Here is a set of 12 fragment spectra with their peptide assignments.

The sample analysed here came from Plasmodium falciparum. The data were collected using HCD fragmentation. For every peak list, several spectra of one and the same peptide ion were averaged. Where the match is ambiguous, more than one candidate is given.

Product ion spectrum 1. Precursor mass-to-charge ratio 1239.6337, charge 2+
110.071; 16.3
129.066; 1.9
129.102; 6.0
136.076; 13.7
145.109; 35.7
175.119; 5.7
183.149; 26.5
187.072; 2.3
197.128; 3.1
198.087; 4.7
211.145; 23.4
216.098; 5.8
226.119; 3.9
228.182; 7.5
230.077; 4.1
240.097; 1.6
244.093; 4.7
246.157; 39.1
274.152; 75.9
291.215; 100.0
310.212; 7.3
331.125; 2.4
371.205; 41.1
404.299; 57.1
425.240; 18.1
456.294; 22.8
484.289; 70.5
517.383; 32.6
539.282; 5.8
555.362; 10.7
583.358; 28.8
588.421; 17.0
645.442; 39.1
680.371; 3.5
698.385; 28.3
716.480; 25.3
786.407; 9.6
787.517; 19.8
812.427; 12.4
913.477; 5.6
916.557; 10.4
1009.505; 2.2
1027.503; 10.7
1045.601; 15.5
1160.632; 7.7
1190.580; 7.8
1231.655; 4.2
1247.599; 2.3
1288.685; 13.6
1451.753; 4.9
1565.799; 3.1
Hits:
1. [+144.1021]-EPIVDNTNYGADEEAAGALLK[+144.1021] - 0.99
Modifications: an iTRAQ 4-plex tag on the N-terminus and an iTRAQ 4-plex tag on K21
Calculated monoisotopic mass: 2477.2529 Da
Cleavages seen: 20 of 20
Residues whose order the peaks leave open: none
Peak annotations:
y1+	291.215
y2+	404.299
y3+	517.383
y4+	588.421
y5+	645.442
y6+	716.480
y7+	787.517
y8+	916.557
y9+	1045.601
y10+	1160.632
y11+	1231.655
y12+	1288.685
y13+	1451.753
y14+	1565.799
b1+	274.152
b2+	371.205
b3+	484.289
b4+	583.358
b5+	698.385
b6+	812.427
b7+	913.477
b9+	1190.580
b10+	1247.599
b5-H2O+	680.371
b8-H2O+	1009.505
a1+	246.157
a3+	456.294
a4+	555.362
internal GA	129.066
internal PI-CO	183.149
internal AD	187.072
internal NT-H2O	198.087
internal PI	211.145
internal NT	216.098
internal DN	230.077
internal GAD	244.093
internal PIV	310.212
internal DNT	331.125
internal PIVD	425.240
internal PIVDN	539.282
Imm-Y	136.076
tag ion	145.109

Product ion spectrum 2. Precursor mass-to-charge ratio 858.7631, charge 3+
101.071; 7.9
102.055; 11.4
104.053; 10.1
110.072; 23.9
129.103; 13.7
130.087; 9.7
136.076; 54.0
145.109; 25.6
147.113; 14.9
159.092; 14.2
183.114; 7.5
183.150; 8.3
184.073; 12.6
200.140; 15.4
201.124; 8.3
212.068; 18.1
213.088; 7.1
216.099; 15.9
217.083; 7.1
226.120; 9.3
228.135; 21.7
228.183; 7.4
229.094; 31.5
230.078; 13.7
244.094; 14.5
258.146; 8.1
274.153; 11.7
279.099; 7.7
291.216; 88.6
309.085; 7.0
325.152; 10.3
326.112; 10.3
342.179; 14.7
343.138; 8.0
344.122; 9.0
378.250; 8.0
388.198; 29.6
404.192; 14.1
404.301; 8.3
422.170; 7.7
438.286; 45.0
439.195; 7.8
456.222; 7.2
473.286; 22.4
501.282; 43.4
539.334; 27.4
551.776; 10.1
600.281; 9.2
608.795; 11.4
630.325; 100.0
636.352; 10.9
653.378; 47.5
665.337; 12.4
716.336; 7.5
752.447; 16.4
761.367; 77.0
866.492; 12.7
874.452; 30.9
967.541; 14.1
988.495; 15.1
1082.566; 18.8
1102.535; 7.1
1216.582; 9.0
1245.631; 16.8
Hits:
1. [+144.1021]-ENIEMLNNNLYDTNVNTFK[+144.1021] - 0.99
Modifications: an iTRAQ 4-plex tag on the N-terminus and an iTRAQ 4-plex tag on K19
Calculated monoisotopic mass: 2573.2675 Da
Cleavages seen: 18 of 18
Residues whose order the peaks leave open: none
Peak annotations:
y1+	291.216
y2+	438.286
y3+	539.334
y4+	653.378
y5+	752.447
y6+	866.492
y7+	967.541
y8+	1082.566
y9+	1245.631
b1+	274.153
b2+	388.198
b3+	501.282
b4+	630.325
b5+	761.367
b6+	874.452
b7+	988.495
b8+	1102.535
b9+	1216.582
y4-NH3+	636.352
a3+	473.286
internal NI-CO	200.140
internal TN	216.099
internal DT	217.083
internal NI	228.135
internal NN	229.094
internal YD	279.099
internal LNN	342.179
internal NNN	343.138
internal LNNN	456.222
Imm-E	102.055
Imm-M	104.053
Imm-Y	136.076
tag ion	145.109

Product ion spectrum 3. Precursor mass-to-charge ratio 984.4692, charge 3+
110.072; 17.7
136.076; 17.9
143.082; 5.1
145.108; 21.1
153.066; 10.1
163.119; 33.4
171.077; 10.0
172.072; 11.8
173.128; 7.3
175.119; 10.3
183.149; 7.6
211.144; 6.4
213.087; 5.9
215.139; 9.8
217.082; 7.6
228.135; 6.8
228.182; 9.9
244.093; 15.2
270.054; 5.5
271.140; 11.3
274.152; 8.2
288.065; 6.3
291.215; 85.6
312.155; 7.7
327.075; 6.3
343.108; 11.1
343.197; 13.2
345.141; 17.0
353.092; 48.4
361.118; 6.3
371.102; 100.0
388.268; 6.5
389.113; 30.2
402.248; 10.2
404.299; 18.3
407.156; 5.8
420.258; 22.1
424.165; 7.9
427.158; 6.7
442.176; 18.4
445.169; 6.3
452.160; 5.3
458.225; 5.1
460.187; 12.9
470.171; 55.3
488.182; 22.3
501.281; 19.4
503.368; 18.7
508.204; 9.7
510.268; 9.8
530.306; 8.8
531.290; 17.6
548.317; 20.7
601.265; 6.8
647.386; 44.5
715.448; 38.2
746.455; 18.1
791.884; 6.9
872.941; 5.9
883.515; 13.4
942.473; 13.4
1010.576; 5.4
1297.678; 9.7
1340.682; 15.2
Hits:
1. [+144.1021]-C[+39.9949]GSTVITDQYVSGQDNSEHVVQEK[+144.1021] - 0.90
Modifications: an iTRAQ 4-plex tag on the N-terminus, cyclised carbamidomethylation on C1 and an iTRAQ 4-plex tag on K24
Calculated monoisotopic mass: 2950.3858 Da
Cleavages seen: 6 of 23
Residues whose order the peaks leave open: C1-E18
Peak annotations:
y1+	291.215
y2+	420.258
y3+	548.317
y4+	647.386
y5+	746.455
y6+	883.515
y2-H2O+	402.248
y3-H2O+	530.306
y3-NH3+	531.290
y13-H2O++	791.884
internal TDQ	345.141
internal DQY	407.156
internal QDNS	445.169
internal ITDQ	458.225
internal TDQY	508.204
Imm-H	110.072
Imm-Y	136.076
tag ion	145.108

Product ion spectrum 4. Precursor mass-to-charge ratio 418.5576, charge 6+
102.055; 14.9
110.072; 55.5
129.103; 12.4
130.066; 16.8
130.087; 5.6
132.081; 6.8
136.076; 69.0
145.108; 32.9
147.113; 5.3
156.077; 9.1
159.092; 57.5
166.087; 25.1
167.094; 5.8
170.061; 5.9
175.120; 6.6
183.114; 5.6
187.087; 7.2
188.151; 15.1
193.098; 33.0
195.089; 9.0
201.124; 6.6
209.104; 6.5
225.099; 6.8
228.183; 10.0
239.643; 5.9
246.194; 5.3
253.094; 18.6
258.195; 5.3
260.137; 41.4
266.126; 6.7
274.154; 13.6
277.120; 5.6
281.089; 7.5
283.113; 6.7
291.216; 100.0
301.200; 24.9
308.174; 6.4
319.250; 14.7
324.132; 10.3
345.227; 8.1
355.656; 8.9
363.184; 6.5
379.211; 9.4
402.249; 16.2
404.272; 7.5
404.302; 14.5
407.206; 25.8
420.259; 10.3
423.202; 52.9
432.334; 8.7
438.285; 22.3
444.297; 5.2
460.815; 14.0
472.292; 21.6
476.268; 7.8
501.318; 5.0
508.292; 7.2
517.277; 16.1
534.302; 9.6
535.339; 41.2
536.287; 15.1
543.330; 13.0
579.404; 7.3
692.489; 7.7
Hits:
1. [+144.1021]-DFVGYDHAGHEVDLK[+144.1021]PFK[+144.1021] - 0.90
Modifications: an iTRAQ 4-plex tag on the N-terminus, an iTRAQ 4-plex tag on K15 and an iTRAQ 4-plex tag on K18
Calculated monoisotopic mass: 2505.3018 Da
Cleavages seen: 7 of 17
Residues whose order the peaks leave open: V3-D13
Peak annotations:
y1+	291.216
y2+	438.285
y3+	535.339
y4++	404.272
y5++	460.815
b1+	260.137
b2+	407.206
a2+	379.211
internal HAG	266.126
internal DHA	324.132
internal GHEV	423.202
internal DLK[+144.1021]	501.318
Imm-E	102.055
Imm-H	110.072
Imm-Y	136.076
tag ion	145.108

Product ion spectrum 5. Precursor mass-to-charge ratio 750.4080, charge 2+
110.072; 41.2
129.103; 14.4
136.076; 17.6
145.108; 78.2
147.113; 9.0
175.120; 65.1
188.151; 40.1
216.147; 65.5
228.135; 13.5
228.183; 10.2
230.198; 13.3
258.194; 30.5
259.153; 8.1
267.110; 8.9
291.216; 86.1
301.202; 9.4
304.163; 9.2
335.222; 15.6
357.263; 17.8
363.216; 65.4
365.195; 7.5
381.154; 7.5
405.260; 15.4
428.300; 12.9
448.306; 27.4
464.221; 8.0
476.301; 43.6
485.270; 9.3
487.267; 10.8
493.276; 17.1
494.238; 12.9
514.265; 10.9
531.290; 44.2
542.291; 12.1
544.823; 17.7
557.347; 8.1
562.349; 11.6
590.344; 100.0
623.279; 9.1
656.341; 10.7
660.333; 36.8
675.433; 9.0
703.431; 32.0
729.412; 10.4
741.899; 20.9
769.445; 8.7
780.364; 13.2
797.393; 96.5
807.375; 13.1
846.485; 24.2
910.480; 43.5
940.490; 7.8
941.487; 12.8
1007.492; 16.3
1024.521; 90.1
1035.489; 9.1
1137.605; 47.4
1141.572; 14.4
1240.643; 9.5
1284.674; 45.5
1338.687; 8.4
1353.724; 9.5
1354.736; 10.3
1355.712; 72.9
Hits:
1. [+144.1021]-AFLNIHENIER - 0.99
Modifications: an iTRAQ 4-plex tag on the N-terminus
Calculated monoisotopic mass: 1498.8014 Da
Cleavages seen: 10 of 10
Residues whose order the peaks leave open: none
Peak annotations:
y1+	175.120
y2+	304.163
y4+	531.290
y5+	660.333
y6+	797.393
y7+	910.480
y8+	1024.521
y9+	1137.605
y10+	1284.674
b1+	216.147
b2+	363.216
b3+	476.301
b4+	590.344
b5+	703.431
b7++	485.270
b8++	542.291
y4-NH3+	514.265
y6-NH3+	780.364
y8-NH3+	1007.492
a1+	188.151
a2+	335.222
a3+	448.306
a4+	562.349
a5+	675.433
precursor-NH3++	741.899
internal LN	228.135
internal HE	267.110
internal NIH	365.195
internal HEN	381.154
internal NIHE	494.238
Imm-H	110.072
tag ion	145.108

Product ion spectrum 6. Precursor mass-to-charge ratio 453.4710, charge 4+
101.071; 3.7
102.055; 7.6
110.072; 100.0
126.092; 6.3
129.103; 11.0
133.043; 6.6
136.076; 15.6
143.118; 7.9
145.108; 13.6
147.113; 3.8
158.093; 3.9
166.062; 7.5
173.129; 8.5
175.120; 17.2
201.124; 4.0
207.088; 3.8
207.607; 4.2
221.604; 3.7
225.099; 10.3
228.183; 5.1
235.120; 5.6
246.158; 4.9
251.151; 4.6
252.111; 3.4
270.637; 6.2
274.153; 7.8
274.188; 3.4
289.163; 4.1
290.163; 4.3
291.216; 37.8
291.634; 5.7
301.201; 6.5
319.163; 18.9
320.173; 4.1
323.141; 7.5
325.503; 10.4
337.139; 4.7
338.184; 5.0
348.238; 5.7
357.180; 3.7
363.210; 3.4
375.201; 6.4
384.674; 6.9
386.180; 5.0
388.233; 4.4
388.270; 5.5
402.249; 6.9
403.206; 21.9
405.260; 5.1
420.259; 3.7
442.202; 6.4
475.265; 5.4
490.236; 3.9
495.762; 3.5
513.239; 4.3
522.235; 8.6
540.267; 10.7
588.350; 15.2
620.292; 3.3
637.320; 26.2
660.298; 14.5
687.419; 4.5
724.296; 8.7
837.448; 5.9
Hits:
1. [+144.1021]-ETM[+15.9949]SDIHSIPHNNR - 0.99
Modifications: an iTRAQ 4-plex tag on the N-terminus and oxidation on M3
Calculated monoisotopic mass: 1809.8550 Da
Cleavages seen: 10 of 13
Residues whose order the peaks leave open: S4-D5, H7-I9
Peak annotations:
y1+	175.120
y2+	289.163
y3+	403.206
y4+	540.267
y4++	270.637
y5+	637.320
y5++	319.163
y8+++	325.503
b1+	274.153
b2+	375.201
b3+	522.235
b5+	724.296
y1-NH3+	158.093
y3-NH3+	386.180
y5-NH3+	620.292
b5-CH4SO+	660.298
a1+	246.158
internal SI-CO	173.129
internal SI	201.124
internal HS-H2O	207.088
internal HS	225.099
internal PH	235.120
internal IH	251.151
internal HN	252.111
internal IHS-H2O	320.173
internal IHS	338.184
Imm-E	102.055
Imm-H	110.072
tag ion	145.108

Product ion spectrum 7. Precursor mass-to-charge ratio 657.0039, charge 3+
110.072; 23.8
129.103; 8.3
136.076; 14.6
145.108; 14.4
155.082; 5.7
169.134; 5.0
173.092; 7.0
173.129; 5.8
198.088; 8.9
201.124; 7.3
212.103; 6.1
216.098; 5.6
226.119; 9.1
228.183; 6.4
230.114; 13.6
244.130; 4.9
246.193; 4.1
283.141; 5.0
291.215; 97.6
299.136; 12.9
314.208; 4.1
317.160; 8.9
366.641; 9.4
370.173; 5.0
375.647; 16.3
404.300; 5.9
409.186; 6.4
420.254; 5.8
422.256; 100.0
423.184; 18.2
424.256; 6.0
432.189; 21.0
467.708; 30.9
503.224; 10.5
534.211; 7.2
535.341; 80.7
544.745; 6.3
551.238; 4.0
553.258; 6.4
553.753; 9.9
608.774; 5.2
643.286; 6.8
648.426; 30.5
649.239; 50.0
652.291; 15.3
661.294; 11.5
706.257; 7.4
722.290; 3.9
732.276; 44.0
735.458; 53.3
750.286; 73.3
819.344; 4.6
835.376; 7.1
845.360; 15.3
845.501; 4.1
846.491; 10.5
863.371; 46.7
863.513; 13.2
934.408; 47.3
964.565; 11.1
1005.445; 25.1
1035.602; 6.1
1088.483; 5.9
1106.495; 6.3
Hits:
1. [+144.1021]-GDC[+57.0215]GDTLAATQSLLMK[+144.1021] - 0.99
Modifications: an iTRAQ 4-plex tag on the N-terminus, carbamidomethylation on C3 and an iTRAQ 4-plex tag on K16
Calculated monoisotopic mass: 1967.9900 Da
Cleavages seen: 13 of 15
Residues whose order the peaks leave open: G1-D2, C3-G4
Peak annotations:
y1+	291.215
y2+	422.256
y3+	535.341
y4+	648.426
y5+	735.458
y6+	863.513
y7+	964.565
y8+	1035.602
b2+	317.160
b4+	534.211
b5+	649.239
b6+	750.286
b7+	863.371
b8+	934.408
b9+	1005.445
b10+	1106.495
y6-H2O+	845.501
y6-NH3+	846.491
b6-H2O+	732.276
b7-H2O+	845.360
b10-H2O+	1088.483
a6+	722.290
a7+	835.376
internal AT-H2O	155.082
internal AT	173.092
internal SL-CO	173.129
internal QS-H2O	198.088
internal SL	201.124
internal TQ-H2O	212.103
internal QS	216.098
internal AAT-H2O	226.119
internal TQ	230.114
internal AAT	244.130
internal SLL	314.208
tag ion	145.108

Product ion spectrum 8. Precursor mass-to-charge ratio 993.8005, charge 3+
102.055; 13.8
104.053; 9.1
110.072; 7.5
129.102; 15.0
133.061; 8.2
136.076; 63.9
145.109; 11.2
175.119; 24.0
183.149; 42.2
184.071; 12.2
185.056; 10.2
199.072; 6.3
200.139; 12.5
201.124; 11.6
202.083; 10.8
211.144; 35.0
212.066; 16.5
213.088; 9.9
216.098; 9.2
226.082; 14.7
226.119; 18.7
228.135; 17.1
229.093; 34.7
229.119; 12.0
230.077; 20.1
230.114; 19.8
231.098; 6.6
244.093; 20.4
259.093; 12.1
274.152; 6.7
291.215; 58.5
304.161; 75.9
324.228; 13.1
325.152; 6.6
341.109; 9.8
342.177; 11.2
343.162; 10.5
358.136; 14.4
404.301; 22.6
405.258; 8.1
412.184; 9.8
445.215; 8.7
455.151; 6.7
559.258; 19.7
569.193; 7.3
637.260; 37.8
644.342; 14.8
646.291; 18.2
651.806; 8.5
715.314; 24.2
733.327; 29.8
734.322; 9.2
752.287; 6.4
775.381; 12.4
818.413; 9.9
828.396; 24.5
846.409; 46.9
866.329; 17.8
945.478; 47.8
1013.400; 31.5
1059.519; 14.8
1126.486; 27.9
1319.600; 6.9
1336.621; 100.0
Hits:
1. [+144.1021]-EGNNSSLVNNENNIPILFNDSMDER - 0.99
Modifications: an iTRAQ 4-plex tag on the N-terminus
Calculated monoisotopic mass: 2978.3798 Da
Cleavages seen: 16 of 24
Residues whose order the peaks leave open: G2-N3, N10-I14, P15-I16, S21-D23
Peak annotations:
y1+	175.119
y2+	304.161
y5+	637.260
y6+	752.287
y7+	866.329
y8+	1013.400
y9+	1126.486
y11+	1336.621
b1+	274.152
b3+	445.215
b4+	559.258
b5+	646.291
b6+	733.327
b7+	846.409
b8+	945.478
b9+	1059.519
y11-NH3+	1319.600
b6-H2O+	715.314
b7-H2O+	828.396
a7+	818.413
internal IP-CO	183.149
internal NS-H2O	184.071
internal NI-CO	200.139
internal SL	201.124
internal NS	202.083
internal IP	211.144
internal NE-CO	216.098
internal NE-H2O	226.082
internal NI	228.135
internal NN	229.093
internal ND	230.077
internal NE	244.093
internal IPI	324.228
internal NNI	342.177
internal NNE	358.136
Imm-E	102.055
Imm-M	104.053
tag ion	145.109
b6+ iso1	734.322

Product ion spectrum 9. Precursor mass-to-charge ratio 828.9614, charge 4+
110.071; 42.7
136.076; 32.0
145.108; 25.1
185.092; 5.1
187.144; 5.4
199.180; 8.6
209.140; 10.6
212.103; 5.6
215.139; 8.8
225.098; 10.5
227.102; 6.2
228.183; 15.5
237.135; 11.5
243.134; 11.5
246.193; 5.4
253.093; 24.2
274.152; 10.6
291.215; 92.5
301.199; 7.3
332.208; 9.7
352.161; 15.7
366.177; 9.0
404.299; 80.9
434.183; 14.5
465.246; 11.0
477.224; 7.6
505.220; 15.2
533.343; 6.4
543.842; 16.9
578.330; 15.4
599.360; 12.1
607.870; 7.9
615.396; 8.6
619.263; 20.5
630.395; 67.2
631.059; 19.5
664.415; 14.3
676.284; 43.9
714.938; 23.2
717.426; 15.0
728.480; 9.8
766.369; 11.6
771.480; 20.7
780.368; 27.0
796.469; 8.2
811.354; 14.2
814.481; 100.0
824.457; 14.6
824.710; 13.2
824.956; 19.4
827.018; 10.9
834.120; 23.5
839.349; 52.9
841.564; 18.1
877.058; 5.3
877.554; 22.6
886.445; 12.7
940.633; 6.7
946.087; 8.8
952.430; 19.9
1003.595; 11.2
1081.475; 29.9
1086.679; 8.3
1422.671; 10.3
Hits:
1. [+144.1021]-EC[+57.0215]ANGYLELLDHVLLTLQK[+144.1021]PSPELK[+144.1021] - 0.99
Modifications: an iTRAQ 4-plex tag on the N-terminus, carbamidomethylation on C2, an iTRAQ 4-plex tag on K19 and an iTRAQ 4-plex tag on K25
Calculated monoisotopic mass: 3311.8165 Da
Cleavages seen: 22 of 24
Residues whose order the peaks leave open: V13-L14
Peak annotations:
y1+	291.215
y2+	404.299
y3+	533.343
y4+	630.395
y5+	717.426
y6+	814.481
y7+	1086.679
y7++	543.842
y8++	607.870
y9++	664.415
y10++	714.938
y11++	771.480
y13++	877.554
y14++	946.087
y14+++	631.059
y15++	1003.595
b1+	274.152
b2+	434.183
b3+	505.220
b4+	619.263
b5+	676.284
b6+	839.349
b7+	952.430
b8+	1081.475
b11+	1422.671
b12++	780.368
b14++	886.445
y6-H2O+	796.469
y8-NH3++	599.360
a3+	477.224
a6+	811.354
precursor-H2O++++	824.457
precursor-NH3++++	824.710
internal PS	185.092
internal LT-CO	187.144
internal HV-CO	209.140
internal LT	215.139
internal DH-CO	225.098
internal PE	227.102
internal HV	237.135
internal LE	243.134
internal DH	253.093
internal DHV	352.161
internal LDH	366.177
internal LDHV	465.246
internal TLQK[+144.1021]	615.396
Imm-H	110.071
Imm-Y	136.076
tag ion	145.108
precursor-NH3++++ iso1	824.956

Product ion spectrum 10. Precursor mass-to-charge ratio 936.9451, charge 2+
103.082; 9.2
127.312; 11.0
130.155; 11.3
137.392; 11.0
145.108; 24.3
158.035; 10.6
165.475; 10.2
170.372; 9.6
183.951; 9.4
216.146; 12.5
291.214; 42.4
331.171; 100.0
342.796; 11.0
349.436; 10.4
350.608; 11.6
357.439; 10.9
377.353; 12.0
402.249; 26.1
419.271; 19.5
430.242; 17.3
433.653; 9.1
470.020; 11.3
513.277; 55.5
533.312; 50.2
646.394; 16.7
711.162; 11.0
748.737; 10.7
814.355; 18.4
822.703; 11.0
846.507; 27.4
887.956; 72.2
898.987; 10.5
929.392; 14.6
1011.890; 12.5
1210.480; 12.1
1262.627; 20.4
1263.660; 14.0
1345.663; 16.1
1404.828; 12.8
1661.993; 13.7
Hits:
1. [+144.1021]-ADVT[+79.9663]GEDDSLLNQK[+144.1021] - 0.99
Modifications: an iTRAQ 4-plex tag on the N-terminus, phosphorylation on T4 and an iTRAQ 4-plex tag on K14
Calculated monoisotopic mass: 1871.8757 Da
Cleavages seen: 9 of 13
Residues whose order the peaks leave open: G5-D8, S9-L10
Peak annotations:
y1+	291.214
y2+	419.271
y3+	533.312
y4+	646.394
y6+	846.507
y10+	1262.627
b1+	216.146
b2+	331.171
b3+	430.242
y11-H3PO4+	1345.663
b4-H3PO4+	513.277
b7-H3PO4+	814.355
b8-H3PO4+	929.392
a3+	402.249
precursor-H3PO4++	887.956
tag ion	145.108

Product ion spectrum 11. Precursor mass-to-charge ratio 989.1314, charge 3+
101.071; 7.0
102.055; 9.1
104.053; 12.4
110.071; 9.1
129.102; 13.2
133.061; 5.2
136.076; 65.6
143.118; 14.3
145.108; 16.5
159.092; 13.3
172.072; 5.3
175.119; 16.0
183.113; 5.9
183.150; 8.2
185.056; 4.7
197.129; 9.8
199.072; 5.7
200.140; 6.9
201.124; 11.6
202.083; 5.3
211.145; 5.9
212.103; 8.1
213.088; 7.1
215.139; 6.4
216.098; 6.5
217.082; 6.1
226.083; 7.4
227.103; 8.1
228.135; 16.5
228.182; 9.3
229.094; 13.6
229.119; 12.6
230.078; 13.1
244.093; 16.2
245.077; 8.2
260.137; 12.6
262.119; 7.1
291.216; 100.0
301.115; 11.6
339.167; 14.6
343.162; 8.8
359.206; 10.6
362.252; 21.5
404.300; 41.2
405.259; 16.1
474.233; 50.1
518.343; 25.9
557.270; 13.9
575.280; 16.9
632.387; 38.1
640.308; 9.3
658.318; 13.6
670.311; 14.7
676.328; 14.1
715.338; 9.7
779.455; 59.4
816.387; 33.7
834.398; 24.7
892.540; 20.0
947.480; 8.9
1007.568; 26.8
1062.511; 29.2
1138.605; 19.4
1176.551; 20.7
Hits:
1. [+144.1021]-DVDTTGTLDNYGMGNEMDIFNNLK[+144.1021] - 0.99
Modifications: an iTRAQ 4-plex tag on the N-terminus and an iTRAQ 4-plex tag on K24
Calculated monoisotopic mass: 2964.3725 Da
Cleavages seen: 17 of 23
Residues whose order the peaks leave open: G6-T7, Y11-E16
Peak annotations:
y1+	291.216
y2+	404.300
y3+	518.343
y4+	632.387
y5+	779.455
y6+	892.540
y7+	1007.568
y8+	1138.605
b1+	260.137
b2+	359.206
b3+	474.233
b4+	575.280
b5+	676.328
b7+	834.398
b8+	947.480
b9+	1062.511
b10+	1176.551
b4-H2O+	557.270
b5-H2O+	658.318
b6-H2O+	715.338
b7-H2O+	816.387
internal GN	172.072
internal TL-H2O	197.129
internal DT-H2O	199.072
internal NL-CO	200.140
internal LD-CO	201.124
internal DN-CO	202.083
internal TL	215.139
internal NE-CO	216.098
internal DT	217.082
internal NE-H2O	226.083
internal NL	228.135
internal NN	229.094
internal LD	229.119
internal DN	230.078
internal NE	244.093
internal FN	262.119
internal GNE	301.115
internal LDN	343.162
Imm-E	102.055
Imm-M	104.053
Imm-Y	136.076
tag ion	145.108

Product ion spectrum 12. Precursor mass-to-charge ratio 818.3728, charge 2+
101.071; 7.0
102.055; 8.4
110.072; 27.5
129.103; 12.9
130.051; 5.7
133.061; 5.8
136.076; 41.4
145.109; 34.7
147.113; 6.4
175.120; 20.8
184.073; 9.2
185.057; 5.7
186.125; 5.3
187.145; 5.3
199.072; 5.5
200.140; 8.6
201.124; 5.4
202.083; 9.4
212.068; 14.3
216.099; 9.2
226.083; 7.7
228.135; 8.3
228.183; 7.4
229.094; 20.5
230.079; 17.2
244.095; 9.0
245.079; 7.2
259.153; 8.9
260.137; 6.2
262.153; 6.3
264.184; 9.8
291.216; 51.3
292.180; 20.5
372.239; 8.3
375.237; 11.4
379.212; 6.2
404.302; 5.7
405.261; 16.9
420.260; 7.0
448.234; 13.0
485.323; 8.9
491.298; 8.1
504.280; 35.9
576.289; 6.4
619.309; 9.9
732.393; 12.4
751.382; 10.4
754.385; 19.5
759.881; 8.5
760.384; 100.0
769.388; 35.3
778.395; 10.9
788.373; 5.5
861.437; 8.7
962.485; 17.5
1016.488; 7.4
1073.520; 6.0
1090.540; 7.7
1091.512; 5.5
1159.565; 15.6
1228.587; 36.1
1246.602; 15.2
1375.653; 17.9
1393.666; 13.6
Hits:
1. [+144.1021]-FSS[+79.9663]QTEIDEISR - 0.99
Modifications: an iTRAQ 4-plex tag on the N-terminus and phosphorylation on S3
Calculated monoisotopic mass: 1634.7311 Da
Cleavages seen: 11 of 11
Residues whose order the peaks leave open: none
Peak annotations:
y1+	175.120
y2+	262.153
y3+	375.237
y4+	504.280
y5+	619.309
y6+	732.393
y7+	861.437
y8+	962.485
y9+	1090.540
b1+	292.180
b2+	379.212
y9-NH3+	1073.520
y10-H3PO4+	1159.565
y11-H3PO4+	1246.602
b3-H3PO4+	448.234
b4-H3PO4+	576.289
a1+	264.184
precursor-H3PO4++	769.388
Imm-Q	101.071
Imm-E	102.055
tag ion	145.109